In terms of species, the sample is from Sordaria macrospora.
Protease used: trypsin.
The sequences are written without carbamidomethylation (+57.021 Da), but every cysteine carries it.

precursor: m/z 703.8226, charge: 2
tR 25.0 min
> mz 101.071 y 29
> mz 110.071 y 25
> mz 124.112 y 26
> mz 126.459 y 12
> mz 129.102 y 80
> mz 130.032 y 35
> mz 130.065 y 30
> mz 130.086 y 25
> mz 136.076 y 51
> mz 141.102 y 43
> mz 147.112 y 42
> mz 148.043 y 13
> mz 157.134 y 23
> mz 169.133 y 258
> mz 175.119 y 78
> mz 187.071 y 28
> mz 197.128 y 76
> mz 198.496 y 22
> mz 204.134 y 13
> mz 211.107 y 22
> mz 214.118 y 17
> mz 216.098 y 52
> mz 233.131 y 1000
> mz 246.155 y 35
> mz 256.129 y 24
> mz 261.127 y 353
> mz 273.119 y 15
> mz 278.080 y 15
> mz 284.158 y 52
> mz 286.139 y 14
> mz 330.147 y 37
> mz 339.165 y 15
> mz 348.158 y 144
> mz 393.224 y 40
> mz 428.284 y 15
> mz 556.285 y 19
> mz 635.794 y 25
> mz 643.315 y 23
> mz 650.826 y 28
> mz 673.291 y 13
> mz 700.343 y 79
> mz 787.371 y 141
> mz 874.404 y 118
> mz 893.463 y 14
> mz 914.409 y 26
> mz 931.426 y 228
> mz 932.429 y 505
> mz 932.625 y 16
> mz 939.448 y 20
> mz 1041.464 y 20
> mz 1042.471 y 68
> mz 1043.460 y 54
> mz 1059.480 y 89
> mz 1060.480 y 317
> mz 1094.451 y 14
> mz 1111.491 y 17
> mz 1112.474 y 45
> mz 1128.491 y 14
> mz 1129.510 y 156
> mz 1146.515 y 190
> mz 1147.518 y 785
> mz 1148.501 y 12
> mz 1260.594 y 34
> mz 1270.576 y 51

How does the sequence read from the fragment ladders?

Precursor record: m/z 703.8226 | charge 2+ | neutral mass 1405.631 Da.

y ladder (C-terminus first), start = water + proton (19.018):
y1 175.119: +156.101 = R
y2 246.155: +71.036 = A
y3 393.224: +147.069 = F
y4 556.285: +163.061 = Y
y5 643.315: +87.030 = S
y6 700.343: +57.028 = G
y7 787.371: +87.028 = S
y8 874.404: +87.033 = S
y9 931.426: +57.022 = G
y10 1059.480: +128.054 = Q
y11 1146.515: +87.035 = S
Beyond the last y ion, up to the whole peptide (MH+): 260.12 = a gap that could be L/I + M(+15.99), or P + Y

The b ions, taken from the N-terminus, build up from a proton (1.007):
b2 261.127: +260.120 = a gap that could be L/I + M(+15.99), or P + Y
b3 348.158: +87.031 = S

The steps fix {260.120}SQGSSGSYFAR, where a mass stands for residues that they leave open.

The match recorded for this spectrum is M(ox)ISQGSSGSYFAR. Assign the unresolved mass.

Gap 260.120 -> M(ox)I (260.119)
Peptide mass: 1405.630 Da (calculated).

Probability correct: 0.99
Assigned peaks: 233.13 (a2) | 261.13 (b2) | 931.43 (y9) | 1146.52 (y11) | 348.16 (b3) | 787.37 (y7) | 874.40 (y8) | 1059.48 (y10) | 700.34 (y6) | 175.12 (y1) | 197.13 (b2-CH4SO) | 284.16 (b3-CH4SO) | 216.10 (internal-SQ) | 136.08 (Y immonium) | 393.22 (y3) | 330.15 (b3-H2O) | 246.16 (y2) | 101.07 (Q immonium) | 643.32 (y5) | 1041.46 (y10-H2O) | 556.29 (y4) | 273.12 (internal-SQG)